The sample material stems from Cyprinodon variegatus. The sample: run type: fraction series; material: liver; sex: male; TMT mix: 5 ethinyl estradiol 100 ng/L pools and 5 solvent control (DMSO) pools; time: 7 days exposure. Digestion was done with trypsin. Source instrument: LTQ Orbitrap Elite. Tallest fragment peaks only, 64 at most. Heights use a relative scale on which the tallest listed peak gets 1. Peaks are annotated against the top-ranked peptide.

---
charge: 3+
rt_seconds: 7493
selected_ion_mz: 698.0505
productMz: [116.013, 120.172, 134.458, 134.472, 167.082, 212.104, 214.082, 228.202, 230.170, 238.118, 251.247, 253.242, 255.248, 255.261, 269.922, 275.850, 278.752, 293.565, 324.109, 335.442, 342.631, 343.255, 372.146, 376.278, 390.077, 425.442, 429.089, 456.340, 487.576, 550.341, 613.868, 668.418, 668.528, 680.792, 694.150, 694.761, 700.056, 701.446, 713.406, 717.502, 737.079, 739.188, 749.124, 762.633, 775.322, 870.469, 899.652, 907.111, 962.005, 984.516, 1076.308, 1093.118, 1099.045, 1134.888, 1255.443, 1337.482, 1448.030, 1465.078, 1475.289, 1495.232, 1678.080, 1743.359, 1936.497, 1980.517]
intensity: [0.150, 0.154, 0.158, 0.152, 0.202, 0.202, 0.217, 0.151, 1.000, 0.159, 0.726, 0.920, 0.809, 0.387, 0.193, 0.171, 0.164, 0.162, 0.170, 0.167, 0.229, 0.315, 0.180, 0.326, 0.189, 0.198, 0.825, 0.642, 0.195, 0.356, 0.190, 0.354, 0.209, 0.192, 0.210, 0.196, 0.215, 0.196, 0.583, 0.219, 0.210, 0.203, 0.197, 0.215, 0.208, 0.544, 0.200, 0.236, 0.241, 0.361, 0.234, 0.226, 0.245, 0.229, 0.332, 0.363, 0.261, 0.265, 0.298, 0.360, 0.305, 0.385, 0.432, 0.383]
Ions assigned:
230.17  whole tag
343.26  b1
376.28  y1
456.34  b2
550.34  y3
668.42  b4
713.41  y4
870.47  b6
984.52  b7
Candidates, best first:
1. [TMT6plex]-LLPDSDNPNAIYSSK[TMT6plex] (99%)
PTMs: a TMT 6/10/11-plex tag on the N-terminus and a TMT 6/10/11-plex tag on K15 | Chemical formula: C87[13C]8H152N20[15N]2O30 | Monoisotopic mass: 2091.1254 Da | Precursor error: +2.0 ppm | Explained intensity: 23% | Cleavages seen: 8 of 14 | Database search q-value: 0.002 | Precursor neutral mass: 2091.130 Da | Specificity: one end was not made by the enzyme | Order not fixed by the main ion series: P3-D4, S5-D6, P8-I11